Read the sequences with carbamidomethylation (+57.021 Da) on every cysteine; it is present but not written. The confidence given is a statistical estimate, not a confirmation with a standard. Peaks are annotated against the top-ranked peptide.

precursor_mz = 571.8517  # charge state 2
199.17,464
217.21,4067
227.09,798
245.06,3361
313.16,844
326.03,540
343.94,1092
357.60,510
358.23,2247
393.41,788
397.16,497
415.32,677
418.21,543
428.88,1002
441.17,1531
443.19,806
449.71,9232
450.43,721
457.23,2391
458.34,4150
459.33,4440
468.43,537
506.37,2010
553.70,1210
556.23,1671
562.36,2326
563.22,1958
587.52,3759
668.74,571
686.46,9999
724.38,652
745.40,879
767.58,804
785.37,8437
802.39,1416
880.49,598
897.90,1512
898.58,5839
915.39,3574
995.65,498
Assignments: y4 459.33; y5 +K 587.52; y6 +V 686.46; y6^2 343.94; y7 +V 785.37; y7^2 393.41; y8 +I 898.58; y8^2 449.71; y9^2 +I 506.37; b2 +MI 245.06; b3 +I 358.23; b4 +V 457.23; b5 +V 556.23; y7-18 767.58; y8-18 880.49; b2-18 227.09; a2 217.21; y4-18 or y8-18^2 441.17
Proposed peptide: MIIVVKPNTK (99%)
Mods: none; Elemental formula: C52H95N13O13S; Matched intensity: 71%; Bonds covered: 6 of 9; Protein's organism: Acetobacterium wieringae; Measured neutral mass: 1141.689 Da; Residues whose order the peaks leave open: P7-K10

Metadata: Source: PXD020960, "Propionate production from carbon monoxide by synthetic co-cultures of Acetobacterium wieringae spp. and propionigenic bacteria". Species in the dataset: Acetobacterium wieringae and Anaerotignum neopropionicum DSM 3847. Sample details: strain: Acetobacterium wieringae strain JM + Anaerotignum neopropionicum DSM 3847; material: cell pellet; treatment: carbon monoxide with 20 mM acetate; medium: basal medium with 1 mM formate, 0.1 g/L yeast extract, 20 mM acetate, CO/N2/CO2 (50:30:20) headspace; time: day 15; extract: SDS lysate, in-gel trypsin digest; fraction: gel slice 2. The proteins were cleaved with trypsin. Tandem mass spectra were obtained on LTQ Orbitrap by means of CID fragmentation. MS2 resolution: low (0.5 m/z tolerance).